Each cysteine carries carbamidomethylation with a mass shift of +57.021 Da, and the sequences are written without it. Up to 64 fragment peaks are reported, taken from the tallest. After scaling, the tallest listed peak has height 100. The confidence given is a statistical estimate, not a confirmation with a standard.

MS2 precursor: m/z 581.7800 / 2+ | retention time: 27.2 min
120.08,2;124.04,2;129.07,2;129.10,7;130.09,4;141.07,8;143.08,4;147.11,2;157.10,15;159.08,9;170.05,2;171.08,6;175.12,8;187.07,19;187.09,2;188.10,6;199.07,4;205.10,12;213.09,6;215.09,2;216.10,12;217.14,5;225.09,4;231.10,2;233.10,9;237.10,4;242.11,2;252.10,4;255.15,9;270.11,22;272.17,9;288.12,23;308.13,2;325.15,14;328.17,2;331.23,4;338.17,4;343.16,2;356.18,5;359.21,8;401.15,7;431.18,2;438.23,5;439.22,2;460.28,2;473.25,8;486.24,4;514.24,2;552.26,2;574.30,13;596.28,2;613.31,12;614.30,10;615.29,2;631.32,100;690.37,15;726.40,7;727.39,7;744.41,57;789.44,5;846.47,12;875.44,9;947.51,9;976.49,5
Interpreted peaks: {"a2": 159.08, "y1": 175.12, "b2": 187.07, "int(TN-CO)": 188.10, "int(TM-CO)": 205.10, "int(ET-H2O)": 213.09, "int(TM-H2O)": 215.09, "int(TN)": 216.10, "int(ET)": 231.10, "int(TM)": 233.10, "y2-NH3": 255.15, "b3-H2O": 270.11, "y2": 272.17, "b3": 288.12, "y3": 359.21, "b4-H2O": 401.15, "y4": 473.25, "b5-H2O": 514.24, "y5": 574.30, "y6-H2O": 613.31, "y6": 631.32, "y7-H2O": 726.40, "y7-NH3": 727.39, "y7": 744.41, "y8": 875.44, "y9": 976.49}
Matches:
1) GETMLGTNSPR	probable, 90%
Modified residues: none
Bonds covered: 9 of 10
Neutral mass: 1161.545 Da

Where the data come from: The material is from Homo sapiens. The technique used to fragment the peptides was HCD.